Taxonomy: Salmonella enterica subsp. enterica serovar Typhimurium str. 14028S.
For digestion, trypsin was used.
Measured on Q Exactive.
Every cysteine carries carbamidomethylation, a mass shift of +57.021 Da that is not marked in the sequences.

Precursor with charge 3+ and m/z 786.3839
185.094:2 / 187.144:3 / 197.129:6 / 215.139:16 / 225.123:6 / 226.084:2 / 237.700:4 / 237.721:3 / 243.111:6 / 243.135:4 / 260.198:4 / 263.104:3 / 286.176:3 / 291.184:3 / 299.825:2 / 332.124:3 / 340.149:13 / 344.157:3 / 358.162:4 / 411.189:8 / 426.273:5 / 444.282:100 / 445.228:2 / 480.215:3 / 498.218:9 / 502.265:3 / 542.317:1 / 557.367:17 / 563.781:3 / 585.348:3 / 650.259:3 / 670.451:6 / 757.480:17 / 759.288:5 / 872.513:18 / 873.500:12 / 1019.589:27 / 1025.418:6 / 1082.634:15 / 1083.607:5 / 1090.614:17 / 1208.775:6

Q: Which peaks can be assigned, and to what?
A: [(185.094, "int PS"), (215.139, "a2"), (225.123, "b2-H2O"), (243.111, "int NQ"), (243.135, "b2"), (260.198, "y2"), (263.104, "int FD"), (340.149, "b3-H2O"), (344.157, "int TNQ"), (358.162, "b3"), (411.189, "b4-H2O"), (426.273, "y4-H2O"), (444.282, "y4"), (498.218, "b5-H2O"), (557.367, "y5"), (670.451, "y6"), (757.480, "y7"), (759.288, "b7-H2O"), (872.513, "y8"), (1019.589, "y9"), (1025.418, "b9"), (1090.614, "y10")]

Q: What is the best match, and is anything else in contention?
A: EIDASCTFTNQAFDSLIPSLK
How sure: 0.99
Alternatives: none

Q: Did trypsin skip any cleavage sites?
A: No, none.